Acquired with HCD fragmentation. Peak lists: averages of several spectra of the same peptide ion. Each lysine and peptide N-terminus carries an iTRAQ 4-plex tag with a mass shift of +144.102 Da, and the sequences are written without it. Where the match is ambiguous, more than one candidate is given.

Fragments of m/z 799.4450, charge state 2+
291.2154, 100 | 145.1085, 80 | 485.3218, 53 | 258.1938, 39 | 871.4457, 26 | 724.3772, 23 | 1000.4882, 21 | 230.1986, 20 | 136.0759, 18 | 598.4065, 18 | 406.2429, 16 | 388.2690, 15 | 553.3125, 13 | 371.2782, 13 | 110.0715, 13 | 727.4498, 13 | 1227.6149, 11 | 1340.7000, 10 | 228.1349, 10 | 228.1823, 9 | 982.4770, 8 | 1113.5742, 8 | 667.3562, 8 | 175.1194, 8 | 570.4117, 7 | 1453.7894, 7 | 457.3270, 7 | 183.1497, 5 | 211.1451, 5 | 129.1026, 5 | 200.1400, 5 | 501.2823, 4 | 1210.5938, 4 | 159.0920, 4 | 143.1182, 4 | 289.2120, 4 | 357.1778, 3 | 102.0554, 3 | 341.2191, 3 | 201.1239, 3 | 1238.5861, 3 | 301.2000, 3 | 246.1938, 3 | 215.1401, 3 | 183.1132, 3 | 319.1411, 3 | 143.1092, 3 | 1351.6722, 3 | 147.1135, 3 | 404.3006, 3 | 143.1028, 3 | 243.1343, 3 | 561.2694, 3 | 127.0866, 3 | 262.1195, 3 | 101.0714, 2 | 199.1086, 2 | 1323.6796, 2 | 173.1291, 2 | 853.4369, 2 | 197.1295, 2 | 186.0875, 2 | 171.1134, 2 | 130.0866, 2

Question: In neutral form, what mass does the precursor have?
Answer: From (m/z − 1.00728) × 2 we get 1596.875 Da.

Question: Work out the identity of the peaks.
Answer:
291.2154,y1 +K
406.2429,y2 +D
553.3125,y3 +F
667.3562,y4 +N
724.3772,y5 +G
871.4457,y6 +F
1000.4882,y7 +E
1113.5742,y8 +I
1227.6149,y9 +N
1340.7000,y10 +I
258.1938,b1 +I
371.2782,b2 +I
485.3218,b3 +N
598.4065,b4 +I
727.4498,b5 +E
853.4369,y6-H2O
982.4770,y7-H2O
1210.5938,y9-NH3
1323.6796,y10-NH3
230.1986,a1
457.3270,a3
570.4117,a4
200.1400,IN-CO internal
215.1401,IE-CO internal
228.1349,IN internal
243.1343,IE internal
262.1195,NF internal
319.1411,FGN internal
341.2191,INI internal
357.1778,NIE internal
102.0554,immonium E
145.1085,intact tag

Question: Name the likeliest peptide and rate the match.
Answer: IINIEFGNFDK - very strong, 99%

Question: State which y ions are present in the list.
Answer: y1, y2, y3, y4, y5, y6, y7, y8, y9 and y10.

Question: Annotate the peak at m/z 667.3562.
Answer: The ion at m/z 667.3562 is y4, corresponding to the last 4 residues (NFDK), charge 1+.